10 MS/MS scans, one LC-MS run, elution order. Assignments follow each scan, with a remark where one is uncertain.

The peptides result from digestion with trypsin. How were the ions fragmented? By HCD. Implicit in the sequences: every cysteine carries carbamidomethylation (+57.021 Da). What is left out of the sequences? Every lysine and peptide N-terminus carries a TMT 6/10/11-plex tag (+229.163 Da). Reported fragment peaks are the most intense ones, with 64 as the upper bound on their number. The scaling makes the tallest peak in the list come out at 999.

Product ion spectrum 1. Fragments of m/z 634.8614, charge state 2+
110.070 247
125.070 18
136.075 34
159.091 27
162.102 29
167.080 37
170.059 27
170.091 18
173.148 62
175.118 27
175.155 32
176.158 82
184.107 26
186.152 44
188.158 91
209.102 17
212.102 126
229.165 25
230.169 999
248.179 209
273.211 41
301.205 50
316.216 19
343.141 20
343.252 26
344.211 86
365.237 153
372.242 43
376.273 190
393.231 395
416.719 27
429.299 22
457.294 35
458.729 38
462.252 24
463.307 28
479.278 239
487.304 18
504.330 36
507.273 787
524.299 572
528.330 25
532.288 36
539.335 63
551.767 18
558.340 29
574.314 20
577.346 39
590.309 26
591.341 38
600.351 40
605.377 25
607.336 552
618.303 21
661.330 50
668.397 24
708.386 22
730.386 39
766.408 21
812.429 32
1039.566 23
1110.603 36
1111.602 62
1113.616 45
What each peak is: 230.17 [cleaved tag]; 376.27 [y1]; 344.21 [b1]; 539.34 [y2]; 730.39 [b5]; 457.29 [b2]; 136.08 [immonium Y]; 812.43 [y5]; 528.33 [b3]; 429.30 [a2]; 316.22 [a1]
Best match: NIASDYK
Probability: 0.90
Formula: C51[13C]8H95N11[15N]2O17 | Bonds covered: 5 of 6

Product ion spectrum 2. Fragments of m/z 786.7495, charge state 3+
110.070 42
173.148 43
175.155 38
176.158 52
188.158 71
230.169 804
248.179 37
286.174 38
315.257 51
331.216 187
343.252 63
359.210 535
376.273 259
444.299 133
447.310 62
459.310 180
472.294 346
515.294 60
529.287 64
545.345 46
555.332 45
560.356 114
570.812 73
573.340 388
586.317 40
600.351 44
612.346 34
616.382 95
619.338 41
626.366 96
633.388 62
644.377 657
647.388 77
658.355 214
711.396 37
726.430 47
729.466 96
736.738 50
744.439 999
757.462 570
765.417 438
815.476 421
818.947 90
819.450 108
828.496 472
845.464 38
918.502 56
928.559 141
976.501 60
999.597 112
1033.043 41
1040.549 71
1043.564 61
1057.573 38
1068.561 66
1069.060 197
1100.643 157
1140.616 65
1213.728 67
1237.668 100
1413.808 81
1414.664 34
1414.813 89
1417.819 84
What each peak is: 230.17 [cleaved tag]; 765.42 [parent-64^3+]; 472.29 [b2]; 376.27 [y1]; 658.36 [b4]; 444.30 [a2]; 1237.67 [y9-64]; 1040.55 [b8-17]; 1140.62 [y8-64]; 529.29 [b8^2+]; 343.25 [b1]; 447.31 [y2]; 633.39 [y3]; 1043.56 [y7-64]; 315.26 [a1]; 845.46 [y5-64]; 1057.57 [b8]
Best match: LEADVSGRPPPTM[Oxidation]EWAK
Probability: 0.90
Formula: C99[13C]8H170N24[15N]2O31S | Bonds covered: 7 of 16

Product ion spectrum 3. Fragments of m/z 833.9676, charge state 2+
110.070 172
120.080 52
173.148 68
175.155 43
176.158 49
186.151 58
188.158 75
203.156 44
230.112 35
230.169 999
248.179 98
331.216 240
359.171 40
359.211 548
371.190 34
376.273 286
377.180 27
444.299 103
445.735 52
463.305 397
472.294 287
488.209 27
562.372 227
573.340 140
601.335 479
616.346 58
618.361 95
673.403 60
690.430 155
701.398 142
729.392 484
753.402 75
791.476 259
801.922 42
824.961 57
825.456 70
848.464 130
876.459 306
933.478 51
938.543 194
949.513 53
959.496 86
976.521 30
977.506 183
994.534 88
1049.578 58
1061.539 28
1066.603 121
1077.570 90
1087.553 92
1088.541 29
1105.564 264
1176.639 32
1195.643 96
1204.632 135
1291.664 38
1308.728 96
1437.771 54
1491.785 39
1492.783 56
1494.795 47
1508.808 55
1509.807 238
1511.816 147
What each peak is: 230.17 [cleaved tag]; 359.21 [b1]; 729.39 [b4]; 601.34 [b3]; 463.31 [y2]; 876.46 [b5]; 472.29 [b2]; 376.27 [y1]; 1105.56 [b7]; 791.48 [y5]; 331.22 [a1]; 562.37 [y3]; 938.54 [y6]; 977.51 [b6]; 690.43 [y4]; 701.40 [a4]; 573.34 [a3]; 1204.63 [b8]; 848.46 [a5]; 1066.60 [y7]; 444.30 [a2]; 1195.64 [y8]; 1308.73 [y9]; 1087.55 [b7-18]; 1077.57 [a7]; 959.50 [b6-18]; 825.46 [parent-17^2+]; 673.40 [y4-17]; 1049.58 [y7-17]; 824.96 [parent-18^2+]; 949.51 [a6]; 120.08 [immonium F]; 359.17 [int QFT-18]; 1291.66 [b9]; 230.11 [int TQ]; 371.19 [int LEQ]; 1176.64 [a8]; 1088.54 [b7-17]; 377.18 [int QFT]
Best match: ELEQFTQVSK
Probability: 0.99
Formula: C69[13C]8H125N15[15N]2O23 | Bonds covered: 9 of 9

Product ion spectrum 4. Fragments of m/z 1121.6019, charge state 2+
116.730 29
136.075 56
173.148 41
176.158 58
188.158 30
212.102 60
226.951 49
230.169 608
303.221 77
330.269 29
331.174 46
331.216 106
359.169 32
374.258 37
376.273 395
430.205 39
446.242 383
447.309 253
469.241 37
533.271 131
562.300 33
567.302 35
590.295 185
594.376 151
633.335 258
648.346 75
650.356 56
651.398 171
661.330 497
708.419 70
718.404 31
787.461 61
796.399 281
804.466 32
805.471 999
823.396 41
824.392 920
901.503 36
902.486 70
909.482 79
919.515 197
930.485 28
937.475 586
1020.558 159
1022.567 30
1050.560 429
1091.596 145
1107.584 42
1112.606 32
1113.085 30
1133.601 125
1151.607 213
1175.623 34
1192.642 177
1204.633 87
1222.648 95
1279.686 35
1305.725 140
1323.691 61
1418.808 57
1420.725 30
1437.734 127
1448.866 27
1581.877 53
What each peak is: 805.47 [y6]; 824.39 [b6]; 230.17 [cleaved tag]; 937.48 [b7]; 661.33 [b5]; 1050.56 [b8]; 376.27 [y1]; 446.24 [b2]; 796.40 [a6]; 633.34 [a5]; 447.31 [y2]; 1151.61 [b9]; 919.52 [y7]; 590.30 [b4]; 1192.64 [y10]; 651.40 [y4]; 1020.56 [y8]; 594.38 [y3]; 1091.60 [y9]; 1305.73 [y11]; 533.27 [b3]; 1437.73 [b12]; 1133.60 [b9-18]; 331.22 [b1]; 1222.65 [b10]; 1204.63 [b10-18]; 909.48 [a7]; 303.22 [a1]; 902.49 [y7-17]; 708.42 [y5]; 1323.69 [b11]; 212.10 [int NP]; 1418.81 [y12]; 136.08 [immonium Y]; 1581.88 [y13]; 430.21 [int PGGFA]; 1175.62 [y10-17]; 562.30 [a4]; 1112.61 [parent-18^2+]; 359.17 [int PGGF]; 1113.09 [parent-17^2+]; 1022.57 [a8]
Best match: TDSGAYILTATNPGGFAK
Probability: 0.99
Formula: C95[13C]8H162N22[15N]2O31 | Bonds covered: 17 of 17

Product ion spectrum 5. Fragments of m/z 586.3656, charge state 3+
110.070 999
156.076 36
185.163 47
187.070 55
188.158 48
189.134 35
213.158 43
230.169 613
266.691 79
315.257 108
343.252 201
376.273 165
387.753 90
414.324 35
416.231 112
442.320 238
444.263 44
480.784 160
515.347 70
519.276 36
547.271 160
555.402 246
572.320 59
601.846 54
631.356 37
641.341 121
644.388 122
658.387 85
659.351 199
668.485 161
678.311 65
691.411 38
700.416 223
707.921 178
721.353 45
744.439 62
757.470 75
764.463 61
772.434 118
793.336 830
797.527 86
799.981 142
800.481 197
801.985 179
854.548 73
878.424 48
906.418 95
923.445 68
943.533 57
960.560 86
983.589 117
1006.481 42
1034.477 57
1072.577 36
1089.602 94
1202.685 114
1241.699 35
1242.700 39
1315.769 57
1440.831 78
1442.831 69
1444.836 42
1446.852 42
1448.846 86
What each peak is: 230.17 [cleaved tag]; 555.40 [b3]; 343.25 [b1]; 707.92 [y10^2+]; 668.49 [b4]; 480.78 [y6^2+]; 983.59 [b7]; 1202.69 [y8]; 315.26 [a1]; 1089.60 [y7]; 387.75 [y4^2+]; 797.53 [b5]; 960.56 [y6]; 757.47 [y4-17]; 943.53 [y6-17]; 601.85 [y8^2+]; 1072.58 [y7-17]
Best match: ILVLEADEKIR
Probability: 0.45
Other contenders: IVLELADEKIR, probability 0.15; ILVELADEKIR, probability 0.10
These differ by one swap of neighbours.

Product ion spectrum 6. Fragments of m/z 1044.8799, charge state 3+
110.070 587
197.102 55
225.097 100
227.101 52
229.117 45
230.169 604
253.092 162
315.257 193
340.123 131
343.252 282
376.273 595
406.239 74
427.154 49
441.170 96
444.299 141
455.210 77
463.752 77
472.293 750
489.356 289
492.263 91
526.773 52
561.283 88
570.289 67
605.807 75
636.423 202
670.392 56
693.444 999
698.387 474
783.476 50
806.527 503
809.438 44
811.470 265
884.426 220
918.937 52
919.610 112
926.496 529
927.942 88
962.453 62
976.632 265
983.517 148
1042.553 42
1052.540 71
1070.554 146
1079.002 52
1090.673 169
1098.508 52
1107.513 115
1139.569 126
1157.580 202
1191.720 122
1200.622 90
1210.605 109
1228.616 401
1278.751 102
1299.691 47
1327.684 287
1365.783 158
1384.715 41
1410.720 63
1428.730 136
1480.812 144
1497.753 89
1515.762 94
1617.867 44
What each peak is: 693.44 [y4]; 472.29 [b2]; 230.17 [cleaved tag]; 376.27 [y1]; 110.07 [immonium H]; 926.50 [b6]; 806.53 [y5]; 698.39 [b4]; 1228.62 [b10]; 489.36 [y2]; 1327.68 [b11]; 343.25 [b1]; 811.47 [b5]; 976.63 [y7]; 884.43 [b15^2+]; 636.42 [y3]; 1157.58 [b9]; 315.26 [a1]; 1090.67 [y8]; 253.09 [int HD]; 1365.78 [y11]; 983.52 [b7]; 1070.55 [b8]; 1480.81 [y12]; 444.30 [a2]; 1428.73 [b12]; 340.12 [int SHD]; 1139.57 [b9-18]; 1191.72 [y9]; 1107.51 [b20^2+]; 919.61 [y6]; 1210.61 [b10-18]; 1278.75 [y10]; 225.10 [int SH]; 441.17 [int TSHD]; 1515.76 [b13]; 1200.62 [a10]; 1497.75 [b13-18]; 927.94 [b16^2+]; 455.21 [int PELD]; 1052.54 [b8-18]; 1410.72 [b12-18]; 962.45 [b17-18^2+]; 670.39 [a4]; 197.10 [int SH-28]; 227.10 [int EP]; 1079.00 [b19^2+]; 918.94 [b16-18^2+]; 1098.51 [b20-18^2+]; 783.48 [a5]; 427.15 [int SHDS]; 1299.69 [a11]; 229.12 [int LD]; 1617.87 [y13]; 809.44 [y13^2+]; 1042.55 [a8]
Best match: IEPELDGSSAVTSHDSSTNGLIGFIK
Probability: 0.99
Formula: C131[13C]8H224N32[15N]2O47 | Bonds covered: 24 of 25

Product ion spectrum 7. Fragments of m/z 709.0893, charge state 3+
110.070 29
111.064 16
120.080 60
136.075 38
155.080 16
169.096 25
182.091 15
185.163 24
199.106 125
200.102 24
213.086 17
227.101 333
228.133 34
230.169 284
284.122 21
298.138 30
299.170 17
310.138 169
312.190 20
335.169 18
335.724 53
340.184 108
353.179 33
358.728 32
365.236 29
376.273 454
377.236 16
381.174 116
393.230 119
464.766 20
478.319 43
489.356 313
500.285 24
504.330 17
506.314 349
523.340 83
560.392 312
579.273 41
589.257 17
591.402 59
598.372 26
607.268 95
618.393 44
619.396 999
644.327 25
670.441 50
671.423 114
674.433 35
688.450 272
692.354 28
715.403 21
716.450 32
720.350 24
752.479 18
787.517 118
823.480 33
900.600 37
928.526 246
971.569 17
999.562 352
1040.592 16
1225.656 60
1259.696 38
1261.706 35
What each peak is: 619.40 [b3]; 376.27 [y1]; 999.56 [b7]; 506.31 [b2]; 227.10 [int PE]; 489.36 [y2]; 560.39 [y3]; 230.17 [cleaved tag]; 688.45 [y4]; 928.53 [b6]; 310.14 [int PPD]; 199.11 [int PE-28]; 393.23 [b1]; 787.52 [y5]; 381.17 [int PPDA]; 671.42 [y4-17]; 340.18 [int PEL]; 607.27 [int PPDAPE]; 1225.66 [b9]; 591.40 [a3]; 670.44 [y4-18]; 478.32 [a2]; 136.08 [immonium Y]; 900.60 [y6]; 228.13 [int VQ]; 716.45 [b4]; 298.14 [int APE]; 365.24 [a1]; 169.10 [int AP]; 200.10 [int QA]; 284.12 [int PDA]; 299.17 [int VQA]; 971.57 [a7]; 213.09 [int PD]
Best match: YLLPPDAPELVQAIK
Probability: 0.99
Formula: C95[13C]8H167N19[15N]2O26 | Bonds covered: 12 of 14

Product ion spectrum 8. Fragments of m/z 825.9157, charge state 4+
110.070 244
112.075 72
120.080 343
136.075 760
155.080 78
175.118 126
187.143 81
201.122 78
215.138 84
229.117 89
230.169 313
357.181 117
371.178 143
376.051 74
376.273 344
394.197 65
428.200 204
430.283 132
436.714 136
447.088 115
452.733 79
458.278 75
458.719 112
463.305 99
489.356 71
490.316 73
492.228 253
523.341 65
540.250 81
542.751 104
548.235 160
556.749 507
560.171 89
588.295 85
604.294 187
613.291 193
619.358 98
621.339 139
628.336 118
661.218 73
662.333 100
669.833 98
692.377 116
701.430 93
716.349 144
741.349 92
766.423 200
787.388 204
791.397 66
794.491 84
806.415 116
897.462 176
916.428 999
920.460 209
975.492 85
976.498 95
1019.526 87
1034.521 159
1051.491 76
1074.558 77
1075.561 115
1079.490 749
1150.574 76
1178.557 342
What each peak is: 556.75 [b7^2+]; 376.27 [y1]; 120.08 [immonium F]; 230.17 [cleaved tag]; 492.23 [b6^2+]; 110.07 [immonium H]; 428.20 [b5^2+]; 766.42 [y4]; 613.29 [b8^2+]; 604.29 [b3]; 897.46 [y5]; 548.24 [b7-17^2+]; 1034.52 [y6]; 371.18 [b4^2+]; 669.83 [b9^2+]; 619.36 [y3]; 741.35 [b4]; 490.32 [y2]
Best match: CVDHNQEILLTIVNDCIHMFENK
Probability: 0.99
Formula: C137[13C]8H232N36[15N]2O43S3 | Bonds covered: 13 of 22

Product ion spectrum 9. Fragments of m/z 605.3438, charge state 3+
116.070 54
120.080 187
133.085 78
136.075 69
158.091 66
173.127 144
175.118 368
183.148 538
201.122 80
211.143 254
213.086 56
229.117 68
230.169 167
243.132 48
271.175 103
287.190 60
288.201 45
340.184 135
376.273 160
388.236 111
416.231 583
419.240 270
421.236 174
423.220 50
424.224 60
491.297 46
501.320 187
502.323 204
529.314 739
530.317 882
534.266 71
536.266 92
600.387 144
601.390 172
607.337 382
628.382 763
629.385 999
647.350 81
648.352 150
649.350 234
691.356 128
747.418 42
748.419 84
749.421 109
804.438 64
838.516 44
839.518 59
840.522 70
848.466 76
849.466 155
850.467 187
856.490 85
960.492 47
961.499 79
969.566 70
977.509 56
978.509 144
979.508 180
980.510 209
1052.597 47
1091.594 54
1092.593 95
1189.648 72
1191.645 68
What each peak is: 628.38 [b4]; 529.31 [b3]; 416.23 [b2]; 175.12 [y1]; 419.24 [y3]; 501.32 [a3]; 230.17 [cleaved tag]; 600.39 [a4]; 340.18 [int PLE]; 388.24 [a2]; 271.18 [y2-17]; 647.35 [y5]; 534.27 [y4]; 158.09 [y1-17]; 287.19 [b1]; 288.20 [y2]; 838.52 [b6]
Best match: GELVPLETVLDMLR
Probability: 0.99
Formula: C78[13C]4H141N18[15N]O24S | Bonds covered: 10 of 13

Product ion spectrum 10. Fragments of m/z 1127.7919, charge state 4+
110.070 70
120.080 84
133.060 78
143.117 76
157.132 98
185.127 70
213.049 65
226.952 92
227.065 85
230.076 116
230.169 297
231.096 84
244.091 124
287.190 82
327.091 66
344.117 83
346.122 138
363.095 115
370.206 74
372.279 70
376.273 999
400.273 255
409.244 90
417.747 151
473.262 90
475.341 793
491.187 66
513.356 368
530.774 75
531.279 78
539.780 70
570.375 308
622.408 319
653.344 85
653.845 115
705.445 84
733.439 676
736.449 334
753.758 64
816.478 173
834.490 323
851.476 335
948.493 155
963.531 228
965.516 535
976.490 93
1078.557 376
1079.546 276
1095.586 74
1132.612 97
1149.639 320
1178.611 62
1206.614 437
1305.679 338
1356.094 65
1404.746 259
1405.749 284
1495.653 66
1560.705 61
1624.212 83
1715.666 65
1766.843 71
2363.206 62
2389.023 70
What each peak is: 376.27 [y1]; 475.34 [y2]; 733.44 [b5]; 965.52 [y6]; 1206.61 [b9]; 1078.56 [b8]; 513.36 [b3]; 1305.68 [b10]; 851.48 [y5]; 736.45 [y4]; 834.49 [b6]; 1149.64 [y8]; 622.41 [y3]; 570.38 [b4]; 230.17 [cleaved tag]; 1405.75 [b11 isotope]; 1404.75 [b11]; 400.27 [b2]; 963.53 [b7]; 816.48 [b6-18]; 948.49 [y6-17]; 346.12 [int TED]; 244.09 [int DQ]; 230.08 [int ND]; 363.10 [int SCD]; 157.13 [int IA-28]; 1132.61 [y8-17]; 976.49 [y17-17^2+]; 120.08 [immonium F]; 231.10 [int TE]; 705.45 [a5]; 344.12 [int NDN]; 287.19 [b1]; 1766.84 [b14]; 185.13 [int IA]; 110.07 [immonium H]; 372.28 [a2]; 491.19 [int NDNF]; 1495.65 [b25^2+]; 1356.09 [b23-17^2+]; 1178.61 [a9]
Best match: GILGYTEDQVVSCDFNSNSHSSTFDAGAGIALNDNFVK
Probability: 0.99
Formula: C190[13C]8H301N49[15N]2O67S | Bonds covered: 20 of 37